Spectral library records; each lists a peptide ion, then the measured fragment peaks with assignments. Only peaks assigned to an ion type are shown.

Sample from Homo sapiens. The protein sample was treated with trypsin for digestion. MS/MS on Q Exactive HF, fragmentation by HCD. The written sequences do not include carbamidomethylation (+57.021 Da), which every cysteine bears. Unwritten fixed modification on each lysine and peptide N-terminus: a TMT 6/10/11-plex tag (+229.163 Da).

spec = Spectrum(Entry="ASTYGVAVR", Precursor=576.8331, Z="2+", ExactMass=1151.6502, mzs=np.array([112.087,136.076,143.118,157.097,158.092,171.113,175.119,221.092,228.134,230.170,257.161,273.212,274.187,301.207,320.160,328.198,345.224,360.244,388.239,391.197,409.171,461.291,471.276,489.287,501.314,624.355,634.339,652.350,664.378,691.360,709.372,765.424,780.445,808.440,852.456,879.476]), intensities=np.array([7,24,14,4,20,7,72,4,7,66,15,14,6,17,4,10,4,4,13,4,7,7,5,31,10,8,5,16,6,4,100,5,18,39,16,25]), ann=["Imm-R-NH3","Imm-Y","internal-VA-CO","internal-GV","y1-NH3+","internal-VA","y1+","internal-YG","internal-GVA","intact tag","y2-NH3+","a1+","y2+","b1+","internal-YGV","y3-NH3+","y3+","a2+","b2+","internal-YGVA","internal-STYG","a3+","b3-H2O+","b3+","y5+","a4+","b4-H2O+","b4+","y6+","b5-H2O+","b5+","y7+","a6+","b6+","y8+","b7+"])
Certainty: high, 99%

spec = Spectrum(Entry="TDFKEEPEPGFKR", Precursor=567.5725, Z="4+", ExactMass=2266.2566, mzs=np.array([120.081,155.081,175.119,199.108,227.103,230.170,331.218,408.750,417.263,446.245,475.789,530.311,540.311,593.313,604.832,608.013,653.357,659.404,717.879,719.440,763.419,816.493,833.520,1059.615]), intensities=np.array([15,8,29,8,6,82,7,13,100,41,17,21,23,6,33,4,4,5,16,9,6,13,19,11]), ann=["Imm-F","internal-PG","y1+","internal-EP-CO","internal-EP","intact tag","b1+","y5-NH3++","y5++","b2+","b4++","y7++","b5++","b3+","b6++","y11+++","b7++","internal-PGFK","b8++","y4-NH3+","internal-FKEE","y5-NH3+","y5+","y7+"])
Certainty: high, 99%

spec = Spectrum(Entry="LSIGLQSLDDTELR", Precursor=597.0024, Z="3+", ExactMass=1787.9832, mzs=np.array([158.092,173.129,175.119,201.123,230.170,271.176,288.203,315.259,343.254,402.292,412.276,430.286,515.376,518.293,543.371,600.392,633.321,685.481,713.476,748.347,841.533,861.431,948.464]), intensities=np.array([8,11,28,7,31,6,22,7,16,5,5,37,11,25,18,100,18,10,21,25,6,6,12]), ann=["y1-NH3+","internal-SI-CO","y1+","internal-SI","intact tag","y2-NH3+","y2+","a1+","b1+","a2+","b2-H2O+","b2+","a3+","y4+","b3+","b4+","y5+","a5+","b5+","y6+","b6+","y7+","y8+"])
Certainty: high, 99%

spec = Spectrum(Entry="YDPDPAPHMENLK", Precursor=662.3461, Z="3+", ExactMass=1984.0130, mzs=np.array([110.072,136.076,141.102,169.097,207.124,213.087,230.170,235.119,269.107,365.238,366.159,376.275,393.233,489.360,500.776,508.260,549.302,603.403,714.434,720.340,732.445,817.391,860.435,863.486,888.429,1000.544,1097.595,1168.630,1169.635]), intensities=np.array([77,20,5,7,18,7,100,49,9,8,4,48,11,13,11,65,6,17,6,76,25,4,11,39,18,7,4,5,7]), ann=["Imm-H","Imm-Y","internal-PA-CO","internal-PA","internal-PH-CO","internal-DP","intact tag","internal-PH","internal-HM","a1+","internal-PHM","y1+","b1+","y2+","y6++","b2+","y7++","y3+","y4-H2O+","b4+","y4+","b5+","a6+","y5+","b6+","y6+","y7+","y8+","y8+ isotope"])
Certainty: high, 99%

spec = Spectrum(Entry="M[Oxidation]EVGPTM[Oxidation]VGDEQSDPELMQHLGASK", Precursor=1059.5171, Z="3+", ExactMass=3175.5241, mzs=np.array([110.072,223.155,230.170,340.187,376.276,397.165,442.250,463.308,506.247,534.345,541.318,591.366,598.340,605.317,662.339,704.450,720.397,720.897,736.345,796.440,841.509,860.438,943.474,952.542,969.563,1042.543,1100.608,1439.786]), intensities=np.array([23,10,66,23,33,8,21,29,10,13,20,100,16,18,17,57,8,10,8,6,40,9,8,9,6,8,8,10]), ann=["Imm-H","y2-H2O++","intact tag","internal-PEL","y1+","internal-MQH","b2-CH4SO+","y2+","b2+","y3+","b3-CH4SO+","y4+","y9-H2O++","b3+","b4+","y5+","y11++","y11++ isotope","internal-PELMQH","b6-CH4SO+","y6+","b6+","b7-CH4SO+","y7-NH3+","y7+","b8-CH4SO+","y8+","y11+"])
Certainty: high, 99%

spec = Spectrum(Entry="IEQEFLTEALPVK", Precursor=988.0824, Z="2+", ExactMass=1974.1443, mzs=np.array([120.081,169.133,197.128,213.087,215.139,230.170,231.098,240.098,258.108,277.118,302.135,315.259,343.254,369.141,376.276,387.151,444.302,472.297,475.344,572.361,572.397,600.356,685.481,701.403,729.398,756.518,848.471,876.466,885.560,1072.589,1090.599,1099.692,1191.644,1201.631,1219.641,1290.679,1403.763]), intensities=np.array([15,3,3,2,2,100,4,5,4,2,4,22,23,4,55,2,9,29,7,6,79,21,10,16,45,5,12,33,2,6,8,2,2,6,15,13,4]), ann=["Imm-F","internal-PV-CO","internal-PV","internal-TE-H2O","internal-LT","intact tag","internal-TE","internal-EQ-H2O","internal-EQ","internal-EF","internal-TEA","a1+","b1+","internal-EQE-H2O","y1+","internal-EQE","a2+","b2+","y2+","a3+","y3+","b3+","y4+","a4+","b4+","y5+","a5+","b5+","y6+","b7-H2O+","b7+","y8+","a8+","b8-H2O+","b8+","b9+","b10+"])
Certainty: high, 99%